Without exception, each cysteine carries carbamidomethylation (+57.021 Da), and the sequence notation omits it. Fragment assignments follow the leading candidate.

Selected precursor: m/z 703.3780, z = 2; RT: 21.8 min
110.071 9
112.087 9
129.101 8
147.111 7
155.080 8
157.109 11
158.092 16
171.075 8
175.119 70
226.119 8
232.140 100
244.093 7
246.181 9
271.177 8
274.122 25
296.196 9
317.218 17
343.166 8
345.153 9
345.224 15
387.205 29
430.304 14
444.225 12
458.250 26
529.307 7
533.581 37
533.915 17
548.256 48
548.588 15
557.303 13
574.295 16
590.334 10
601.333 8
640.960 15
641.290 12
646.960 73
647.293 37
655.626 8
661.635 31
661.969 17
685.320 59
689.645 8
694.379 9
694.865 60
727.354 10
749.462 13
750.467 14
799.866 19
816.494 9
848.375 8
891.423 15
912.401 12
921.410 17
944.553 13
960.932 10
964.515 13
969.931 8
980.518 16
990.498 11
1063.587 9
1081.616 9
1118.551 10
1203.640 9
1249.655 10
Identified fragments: 175.119: y1+ | 694.865: parent-NH3++ | 158.092: y1-NH3+ | 891.423: b8+ | 964.515: y8+ | 990.498: b9+ | 157.109: y1-H2O+ | 1249.655: y11+ | 1118.551: b10+ | 1063.587: y9+ | 694.379: parent-H2O++ | 112.087: Imm-R-NH3 | 271.177: y2-NH3+ | 343.166: b3+
Call: RGEVGTYQVQLR
P(correct): 0.99
PTMs: none
Mass error: -4.2 ppm
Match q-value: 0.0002
Measured neutral mass: 1404.741 Da
Residues whose order the peaks leave open: G2-E3, G5-Q8

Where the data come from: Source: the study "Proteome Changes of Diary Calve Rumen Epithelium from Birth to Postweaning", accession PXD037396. The sample was sourced from Bos taurus. The proteins had been digested by trypsin. MS instrument: Q Exactive HF | fragmentation: HCD.